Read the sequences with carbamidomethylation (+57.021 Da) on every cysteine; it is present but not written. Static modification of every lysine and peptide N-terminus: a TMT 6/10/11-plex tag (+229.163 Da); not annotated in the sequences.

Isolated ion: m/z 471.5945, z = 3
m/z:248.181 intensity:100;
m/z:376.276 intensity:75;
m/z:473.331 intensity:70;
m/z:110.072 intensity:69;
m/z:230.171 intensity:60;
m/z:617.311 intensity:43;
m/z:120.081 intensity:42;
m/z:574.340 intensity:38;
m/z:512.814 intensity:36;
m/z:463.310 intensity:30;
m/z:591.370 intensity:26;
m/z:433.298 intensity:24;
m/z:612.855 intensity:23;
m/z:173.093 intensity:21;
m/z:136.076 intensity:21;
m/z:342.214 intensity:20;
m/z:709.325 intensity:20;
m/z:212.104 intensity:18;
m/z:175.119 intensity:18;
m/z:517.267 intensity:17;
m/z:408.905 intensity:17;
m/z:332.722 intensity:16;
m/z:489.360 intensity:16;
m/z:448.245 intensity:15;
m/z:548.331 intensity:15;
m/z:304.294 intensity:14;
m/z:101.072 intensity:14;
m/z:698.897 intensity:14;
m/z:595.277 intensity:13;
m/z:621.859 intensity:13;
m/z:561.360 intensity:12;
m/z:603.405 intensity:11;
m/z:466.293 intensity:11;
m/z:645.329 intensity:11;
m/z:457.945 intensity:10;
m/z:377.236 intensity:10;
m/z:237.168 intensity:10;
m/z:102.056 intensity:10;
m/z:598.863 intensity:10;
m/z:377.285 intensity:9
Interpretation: SMM[Oxidation]NLQSK
Confidence: secure, 98%
PTMs: oxidation on M3; Elemental formula: C53[13C]8H107N13[15N]2O18S2; Monoisotopic mass: 1411.7569 Da; Precursor error: +3.4 ppm; Cleavages seen: 6 of 7; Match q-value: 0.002; From protein: DNA topoisomerase 1 (Top1, Q9WUL0); Location: 645-652; Observed mass: 1411.762 Da; Residues whose order the peaks leave open: S1-M2
Matched peaks: Q immonium at 101.072 | intact tag at 230.171 | y1+ at 376.276 | b2+ at 448.245 | y2+ at 463.310 | y3-NH3+ at 574.340 | y3+ at 591.370 | b3+ at 595.277 | b4-CH4SO+ at 645.329 | b4+ at 709.325

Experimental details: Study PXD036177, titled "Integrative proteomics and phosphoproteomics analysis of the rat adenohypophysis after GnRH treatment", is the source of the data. Sampled organism(s): Rattus norvegicus. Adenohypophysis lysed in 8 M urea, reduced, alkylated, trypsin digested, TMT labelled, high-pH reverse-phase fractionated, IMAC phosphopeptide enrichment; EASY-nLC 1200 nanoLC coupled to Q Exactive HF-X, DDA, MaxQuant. Conditions of this sample: material: adenohypophysis; multiplexed conditions: negative control and GnRH (gonadorelin) treated. Digestion was done with trypsin. Tandem mass spectra were obtained by HCD.